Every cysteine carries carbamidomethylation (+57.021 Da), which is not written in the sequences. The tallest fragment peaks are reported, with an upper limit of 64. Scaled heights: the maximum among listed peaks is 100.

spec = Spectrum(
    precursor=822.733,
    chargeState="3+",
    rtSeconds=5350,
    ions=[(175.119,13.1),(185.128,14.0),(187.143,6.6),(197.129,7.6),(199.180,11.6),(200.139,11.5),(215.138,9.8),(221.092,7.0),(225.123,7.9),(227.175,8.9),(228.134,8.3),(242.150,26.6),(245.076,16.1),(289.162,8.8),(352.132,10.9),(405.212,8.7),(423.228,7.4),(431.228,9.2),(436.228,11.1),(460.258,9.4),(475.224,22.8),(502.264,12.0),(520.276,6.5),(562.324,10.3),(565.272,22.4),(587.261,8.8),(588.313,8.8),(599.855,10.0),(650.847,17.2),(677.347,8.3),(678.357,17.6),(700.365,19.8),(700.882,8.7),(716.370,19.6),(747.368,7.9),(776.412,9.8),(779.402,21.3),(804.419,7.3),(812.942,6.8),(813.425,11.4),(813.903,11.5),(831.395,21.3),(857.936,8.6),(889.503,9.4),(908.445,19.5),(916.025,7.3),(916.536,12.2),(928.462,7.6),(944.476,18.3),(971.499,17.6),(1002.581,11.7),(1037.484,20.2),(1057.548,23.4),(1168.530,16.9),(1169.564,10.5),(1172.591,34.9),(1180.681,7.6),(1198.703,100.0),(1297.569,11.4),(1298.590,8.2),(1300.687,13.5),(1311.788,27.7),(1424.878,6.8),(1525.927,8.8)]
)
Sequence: LQPDPLFGSTLEMEETLENFR (very high)
Molecular formula: C109H168N26O37S
Explained intensity: 25%
Backbone bonds with an ion: 10 of 20
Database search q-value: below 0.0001
Species: Nasonia vitripennis
Measured neutral mass: 2465.177 Da
Fragment matches: {"y1": 175.119, "b2-NH3": 225.123, "b2": 242.150, "y3": 436.228, "internal TLEM": 475.224, "internal PLFGS": 502.264, "y4": 565.272, "y5": 678.357, "y6": 779.402, "y7": 908.445, "y8": 1037.484, "y9": 1168.530, "y10": 1297.569}
Further peaks fit a co-eluting peptide: ALYGMVASFTILPVLLVDKSEAK (3+), giving b2 185.128, b4 405.212, y6 677.347, y7 776.412, y8 889.503, y9 1002.581, y11 1198.703, y12 1311.788, y13 1424.878, y14 1525.927

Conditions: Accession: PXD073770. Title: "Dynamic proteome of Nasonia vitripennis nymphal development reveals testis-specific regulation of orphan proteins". Organism(s): Nasonia vitripennis. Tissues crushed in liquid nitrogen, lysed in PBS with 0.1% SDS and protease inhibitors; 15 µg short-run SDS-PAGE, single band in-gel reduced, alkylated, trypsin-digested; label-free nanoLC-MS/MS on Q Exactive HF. The proteins were cleaved with trypsin. Which instrument? Q Exactive HF.